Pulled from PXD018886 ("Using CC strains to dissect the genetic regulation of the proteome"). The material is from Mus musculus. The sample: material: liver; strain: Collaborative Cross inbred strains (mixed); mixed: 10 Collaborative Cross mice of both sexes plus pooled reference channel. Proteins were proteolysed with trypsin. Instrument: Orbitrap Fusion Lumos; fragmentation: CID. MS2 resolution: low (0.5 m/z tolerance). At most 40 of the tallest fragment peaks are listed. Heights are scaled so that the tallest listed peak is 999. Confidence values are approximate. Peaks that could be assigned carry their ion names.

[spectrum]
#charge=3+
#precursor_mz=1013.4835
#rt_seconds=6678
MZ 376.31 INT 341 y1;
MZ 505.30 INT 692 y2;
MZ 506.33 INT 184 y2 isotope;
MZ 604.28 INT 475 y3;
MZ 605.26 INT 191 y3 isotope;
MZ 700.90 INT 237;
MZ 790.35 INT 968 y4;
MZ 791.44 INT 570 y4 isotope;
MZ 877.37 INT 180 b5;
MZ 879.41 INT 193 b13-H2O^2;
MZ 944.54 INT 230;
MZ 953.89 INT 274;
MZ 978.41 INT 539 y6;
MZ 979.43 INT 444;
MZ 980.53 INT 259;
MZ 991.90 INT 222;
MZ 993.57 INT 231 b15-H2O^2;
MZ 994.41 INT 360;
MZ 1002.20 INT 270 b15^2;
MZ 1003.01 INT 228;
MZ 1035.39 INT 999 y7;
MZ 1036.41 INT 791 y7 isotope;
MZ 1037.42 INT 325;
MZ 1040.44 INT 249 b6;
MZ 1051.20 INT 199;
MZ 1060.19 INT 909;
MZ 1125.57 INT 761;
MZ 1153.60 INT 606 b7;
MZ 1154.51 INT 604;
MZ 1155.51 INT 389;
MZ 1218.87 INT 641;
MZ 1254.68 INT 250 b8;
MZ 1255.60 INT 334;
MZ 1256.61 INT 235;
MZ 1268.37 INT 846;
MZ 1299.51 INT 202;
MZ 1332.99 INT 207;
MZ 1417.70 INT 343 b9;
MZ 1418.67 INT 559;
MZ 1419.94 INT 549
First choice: [TMT6plex]-VC[Carbamidomethyl]QEMYLTYGDGEEVGGMWVEK[TMT6plex]
Conf.: very high
Modifications: a TMT 6/10/11-plex tag on the N-terminus, carbamidomethylation on C2 and a TMT 6/10/11-plex tag on K22
Chemical formula: C128[13C]8H206N28[15N]2O42S3
Theoretical neutral mass: 3037.4277 Da
Mass error: +0.3 ppm
Intensity explained: 47%
Cleavages seen: 11 of 21
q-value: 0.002
Protein match: Cytoplasmic dynein 1 heavy chain 1 (Dync1h1, Q9JHU4)
Species: Mus musculus
Observed mass: 3037.429 Da